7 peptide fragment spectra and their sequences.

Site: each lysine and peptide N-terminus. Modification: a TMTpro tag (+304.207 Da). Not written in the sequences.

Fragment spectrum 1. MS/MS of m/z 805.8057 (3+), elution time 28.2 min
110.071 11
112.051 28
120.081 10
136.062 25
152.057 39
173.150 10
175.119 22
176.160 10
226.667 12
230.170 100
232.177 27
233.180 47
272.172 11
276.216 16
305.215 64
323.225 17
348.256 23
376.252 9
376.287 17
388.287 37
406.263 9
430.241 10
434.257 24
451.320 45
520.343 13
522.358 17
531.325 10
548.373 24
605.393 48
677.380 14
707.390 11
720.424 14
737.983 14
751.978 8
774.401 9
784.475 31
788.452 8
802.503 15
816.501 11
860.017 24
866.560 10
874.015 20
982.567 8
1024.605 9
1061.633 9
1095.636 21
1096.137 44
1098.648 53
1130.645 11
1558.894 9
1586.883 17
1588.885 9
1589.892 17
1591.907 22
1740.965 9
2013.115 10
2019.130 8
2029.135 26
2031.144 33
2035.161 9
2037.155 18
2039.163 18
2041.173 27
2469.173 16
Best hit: EKGKFEDM(+15.99)AK (0.90)
Ion assignments:
cleaved tag: 305.215
y3-CH4SO: 605.393
y1: 451.320
precursor-CH4SO^3: 784.475
b1: 434.257
b7^2: 874.015
y2: 522.358
y4-CH4SO: 720.424
b6^2: 816.501
F immonium: 120.081
b2: 866.560
a1: 406.263
b5^2: 751.978

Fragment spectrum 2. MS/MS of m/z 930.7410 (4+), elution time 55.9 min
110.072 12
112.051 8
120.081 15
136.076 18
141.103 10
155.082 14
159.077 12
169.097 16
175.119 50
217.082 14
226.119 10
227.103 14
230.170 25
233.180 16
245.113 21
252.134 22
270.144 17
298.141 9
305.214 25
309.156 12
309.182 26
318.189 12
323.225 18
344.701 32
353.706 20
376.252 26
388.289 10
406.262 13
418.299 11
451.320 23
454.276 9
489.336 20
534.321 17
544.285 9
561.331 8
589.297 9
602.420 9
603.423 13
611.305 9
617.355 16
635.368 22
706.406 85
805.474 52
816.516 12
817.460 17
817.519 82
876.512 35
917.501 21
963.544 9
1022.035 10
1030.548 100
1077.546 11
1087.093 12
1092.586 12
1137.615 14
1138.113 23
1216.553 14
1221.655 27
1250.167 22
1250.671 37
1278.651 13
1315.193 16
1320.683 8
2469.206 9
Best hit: TQTAVASEEGPATLPEAEALLAQHAALRGEVER (0.99)
Ion assignments:
y19^2: 1030.548
b4: 706.406
b5: 805.474
y1: 175.119
y24^2 isotope: 1250.671
b6: 876.512
y23^2: 1221.655
cleaved tag: 305.214
b3: 635.368
int. PAT-H2O: 252.134
y24^2: 1250.167
y17^2: 917.501
y15^2: 817.460
b2: 534.321
int. PAT: 270.144
b3-H2O: 617.355
int. PA: 169.097
int. SE: 217.082
int. GP: 155.082
y10: 1137.615
int. PE: 227.103
b1: 406.262
b10: 1278.651
y20^2: 1087.093
b8: 1092.586
int. AS: 159.077
H immonium: 110.072
int. GPA: 226.119
int. PA-CO: 141.103
y19-NH3^2: 1022.035
int. PEA: 298.141
y5: 589.297
int. PEAEAL: 611.305
b7: 963.544

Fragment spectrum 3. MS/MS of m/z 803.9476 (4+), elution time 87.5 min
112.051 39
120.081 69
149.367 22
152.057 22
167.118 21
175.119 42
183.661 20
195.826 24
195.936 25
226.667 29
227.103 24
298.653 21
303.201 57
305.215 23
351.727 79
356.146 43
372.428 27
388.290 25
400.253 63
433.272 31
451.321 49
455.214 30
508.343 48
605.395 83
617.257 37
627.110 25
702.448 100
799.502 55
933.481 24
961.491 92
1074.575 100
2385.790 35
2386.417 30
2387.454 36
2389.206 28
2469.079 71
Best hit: QEGLDGGLPEEVLFGNLDLLPPPGK (0.90)
Ion assignments:
b8: 1074.575
y4: 702.448
b7: 961.491
y3: 605.395
y4^2: 351.727
F immonium: 120.081
y5^2: 400.253
y3^2: 303.201
y5: 799.502
y1: 451.321
y2: 508.343
int. PEE: 356.146
b1: 433.272
int. PEEV: 455.214
int. PE: 227.103
cleaved tag: 305.215

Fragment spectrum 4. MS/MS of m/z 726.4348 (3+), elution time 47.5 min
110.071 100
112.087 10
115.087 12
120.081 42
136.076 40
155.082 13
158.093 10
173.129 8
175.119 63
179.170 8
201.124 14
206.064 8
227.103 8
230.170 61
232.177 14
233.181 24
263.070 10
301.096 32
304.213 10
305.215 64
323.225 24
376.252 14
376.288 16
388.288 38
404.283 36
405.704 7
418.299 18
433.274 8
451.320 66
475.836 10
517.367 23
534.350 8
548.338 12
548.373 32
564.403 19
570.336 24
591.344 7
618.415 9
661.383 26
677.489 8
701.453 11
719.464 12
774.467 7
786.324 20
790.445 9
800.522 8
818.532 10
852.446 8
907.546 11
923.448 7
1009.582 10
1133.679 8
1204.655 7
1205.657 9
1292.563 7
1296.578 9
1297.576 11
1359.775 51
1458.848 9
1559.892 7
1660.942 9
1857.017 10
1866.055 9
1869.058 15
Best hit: VLTTVPEMKPQGLR (0.99)
Ion assignments:
cleaved tag: 305.215
y1: 175.119
y9: 1359.775
b1: 404.283
y5: 570.336
b2: 517.367
a1: 376.288
b4: 719.464
b4-H2O: 701.453
b5: 818.532
y1-NH3: 158.093
R-NH3 immonium: 112.087
y12: 1660.942
int. PEMK: 790.445
b3: 618.415
y10: 1458.848
b5-H2O: 800.522
y7: 1133.679
y11: 1559.892

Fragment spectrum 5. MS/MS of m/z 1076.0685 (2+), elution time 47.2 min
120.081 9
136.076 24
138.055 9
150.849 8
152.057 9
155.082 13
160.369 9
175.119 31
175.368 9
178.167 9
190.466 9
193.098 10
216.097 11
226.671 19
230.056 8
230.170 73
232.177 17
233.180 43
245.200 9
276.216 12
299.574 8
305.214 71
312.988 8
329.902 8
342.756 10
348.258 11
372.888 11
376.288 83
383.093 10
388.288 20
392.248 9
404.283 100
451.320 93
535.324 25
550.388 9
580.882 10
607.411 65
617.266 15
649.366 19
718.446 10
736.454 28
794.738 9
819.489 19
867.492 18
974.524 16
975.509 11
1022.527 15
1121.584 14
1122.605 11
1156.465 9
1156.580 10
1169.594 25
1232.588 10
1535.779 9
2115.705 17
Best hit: VMNTGSQFVM(+15.99)EGVK (0.99)
Ion assignments:
b1: 404.283
y1: 451.320
a1: 376.288
cleaved tag: 305.214
y3: 607.411
y4: 736.454
b2: 535.324
b8: 1169.594
y5-CH4SO: 819.489
b3: 649.366
b7: 1022.527
int. NT: 216.097
y4-H2O: 718.446
F immonium: 120.081
y2: 550.388

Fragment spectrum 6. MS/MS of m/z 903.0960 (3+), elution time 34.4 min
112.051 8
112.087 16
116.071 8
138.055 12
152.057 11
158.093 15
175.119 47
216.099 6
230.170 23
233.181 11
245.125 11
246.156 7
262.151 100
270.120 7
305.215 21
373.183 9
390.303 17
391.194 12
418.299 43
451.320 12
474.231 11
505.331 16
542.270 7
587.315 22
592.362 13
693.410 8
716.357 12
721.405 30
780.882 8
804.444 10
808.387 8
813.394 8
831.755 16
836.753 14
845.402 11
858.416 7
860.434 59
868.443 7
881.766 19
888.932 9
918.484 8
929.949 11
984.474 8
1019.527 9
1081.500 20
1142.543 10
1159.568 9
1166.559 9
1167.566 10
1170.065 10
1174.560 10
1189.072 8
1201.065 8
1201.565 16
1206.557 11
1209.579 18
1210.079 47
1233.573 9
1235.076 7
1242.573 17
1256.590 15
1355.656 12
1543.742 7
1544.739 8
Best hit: LSSEM(+15.99)NTSTVNSAREELM(+15.99)ESR (0.90)
Ion assignments:
y2: 262.151
y1: 175.119
b1: 418.299
b4: 721.405
y5-CH4SO: 587.315
cleaved tag: 305.215
precursor-CH4SO^3: 881.766
a1: 390.303
b2: 505.331
R-NH3 immonium: 112.087
y1-NH3: 158.093
b3: 592.362
y3: 391.194
y6-CH4SO: 716.357
y4-CH4SO: 474.231
y2-NH3: 245.125
y7-CH4SO: 845.402
b5-CH4SO: 804.444
y10-CH4SO: 1159.568
y3-H2O: 373.183
b7-CH4SO: 1019.527
a4: 693.410
b6-CH4SO: 918.484
b5: 868.443

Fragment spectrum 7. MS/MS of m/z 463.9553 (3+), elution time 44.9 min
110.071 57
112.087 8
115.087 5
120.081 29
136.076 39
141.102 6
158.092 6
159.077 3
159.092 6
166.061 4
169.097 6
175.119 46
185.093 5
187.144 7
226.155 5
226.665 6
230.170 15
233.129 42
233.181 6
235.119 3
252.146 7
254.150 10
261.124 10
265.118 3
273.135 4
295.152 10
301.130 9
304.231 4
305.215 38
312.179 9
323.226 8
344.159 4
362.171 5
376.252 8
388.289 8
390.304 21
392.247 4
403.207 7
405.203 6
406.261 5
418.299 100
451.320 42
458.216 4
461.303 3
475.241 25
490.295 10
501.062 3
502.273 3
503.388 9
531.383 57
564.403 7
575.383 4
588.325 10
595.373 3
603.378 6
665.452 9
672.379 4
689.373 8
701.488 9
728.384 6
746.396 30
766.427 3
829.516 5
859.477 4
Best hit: LLIGTLYHR (0.99)
Ion assignments:
b1: 418.299
H immonium: 110.071
b2: 531.383
y1: 175.119
Y immonium: 136.076
cleaved tag: 305.215
y6: 746.396
y3: 475.241
a1: 390.304
y2-NH3: 295.152
y4: 588.325
int. YH: 301.130
a2: 503.388
b4: 701.488
y2: 312.179
y5: 689.373
R-NH3 immonium: 112.087
y1-NH3: 158.092
y6-H2O: 728.384
y7: 859.477
y3-NH3: 458.216
int. YH-CO: 273.135
int. GT: 159.077

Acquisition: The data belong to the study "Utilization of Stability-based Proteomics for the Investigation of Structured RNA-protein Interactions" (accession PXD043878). Species of origin: Homo sapiens. Experimental condition: strain: LNCaP; material: nuclear lysate. Protease used: trypsin. MS2 spectra: HCD, acquired on Orbitrap Exploris 480.